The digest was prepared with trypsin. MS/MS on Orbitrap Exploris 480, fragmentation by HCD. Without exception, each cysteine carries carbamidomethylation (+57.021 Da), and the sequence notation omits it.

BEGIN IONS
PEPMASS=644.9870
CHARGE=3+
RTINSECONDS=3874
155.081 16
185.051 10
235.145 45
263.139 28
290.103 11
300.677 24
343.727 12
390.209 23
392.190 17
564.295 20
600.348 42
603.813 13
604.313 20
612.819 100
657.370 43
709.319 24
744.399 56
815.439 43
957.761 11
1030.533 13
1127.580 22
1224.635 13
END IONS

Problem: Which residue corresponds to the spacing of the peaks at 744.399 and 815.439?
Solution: The peaks are 71.040 apart, matching alanine (A) with residue mass 71.037.

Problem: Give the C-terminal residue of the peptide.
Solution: Arginine [R].

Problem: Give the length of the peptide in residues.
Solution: A total of 18 residues.

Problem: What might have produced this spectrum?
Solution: VYEGPYPPSQASGPISQR
ID confidence: 99%
Competing matches: none found

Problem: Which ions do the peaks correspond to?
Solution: int GP (155.08) | a2 (235.15) | b2 (263.14) | y5 2+ (300.68) | y3 (390.21) | y11 2+ (564.30) | y5 (600.35) | y12-H2O 2+ (603.81) | y12-NH3 2+ (604.31) | y12 2+ (612.82) | y6 (657.37) | b6 (709.32) | y7 (744.40) | y8 (815.44) | y10 (1030.53) | y11 (1127.58) | y12 (1224.64)

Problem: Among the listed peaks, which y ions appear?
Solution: y3, y5, y6, y7, y8, y10, y11 and y12.

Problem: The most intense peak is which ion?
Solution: Peak at m/z 612.819, assigned y12 2+: the last 12 residues (PPSQASGPISQR), charge 2+.